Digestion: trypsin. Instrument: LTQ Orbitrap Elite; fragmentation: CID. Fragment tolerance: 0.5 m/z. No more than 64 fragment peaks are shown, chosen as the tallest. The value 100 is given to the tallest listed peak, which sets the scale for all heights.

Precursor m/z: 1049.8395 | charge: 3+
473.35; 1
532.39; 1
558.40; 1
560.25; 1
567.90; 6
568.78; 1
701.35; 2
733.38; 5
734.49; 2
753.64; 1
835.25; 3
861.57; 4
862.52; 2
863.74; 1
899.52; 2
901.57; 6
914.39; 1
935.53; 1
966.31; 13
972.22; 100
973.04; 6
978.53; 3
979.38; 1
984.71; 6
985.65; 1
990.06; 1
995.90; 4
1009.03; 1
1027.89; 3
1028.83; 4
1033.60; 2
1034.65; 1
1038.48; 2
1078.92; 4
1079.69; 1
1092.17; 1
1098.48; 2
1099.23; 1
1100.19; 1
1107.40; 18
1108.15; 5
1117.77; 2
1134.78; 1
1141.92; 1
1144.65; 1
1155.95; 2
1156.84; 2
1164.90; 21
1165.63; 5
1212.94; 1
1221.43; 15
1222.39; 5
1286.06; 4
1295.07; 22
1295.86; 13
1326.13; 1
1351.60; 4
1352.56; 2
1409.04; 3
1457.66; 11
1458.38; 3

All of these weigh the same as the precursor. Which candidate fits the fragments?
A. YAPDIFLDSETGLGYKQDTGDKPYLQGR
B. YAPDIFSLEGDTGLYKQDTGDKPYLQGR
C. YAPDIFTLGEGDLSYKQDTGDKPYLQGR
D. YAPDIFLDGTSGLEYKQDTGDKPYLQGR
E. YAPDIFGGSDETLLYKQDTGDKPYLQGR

YAPDIFLDGTSGLEYKQDTGDKPYLQGR, option D. Matching b and y ions: 19 for A, 16 for B, 18 for C, 22 for D and 15 for E.

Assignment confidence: probable
Labelled peaks: 567.90 = y10++, 733.38 = y6, 734.49 = y6 13C, 835.25 = y14++, 861.57 = y7, 862.52 = y7 13C, 972.22 = y26+++, 984.71 = y17++, 1027.89 = y18++, 1078.92 = y19++, 1107.40 = y20++, 1164.90 = y21++, 1221.43 = y22++, 1295.07 = y23++, 1409.04 = y25++, 1457.66 = y26++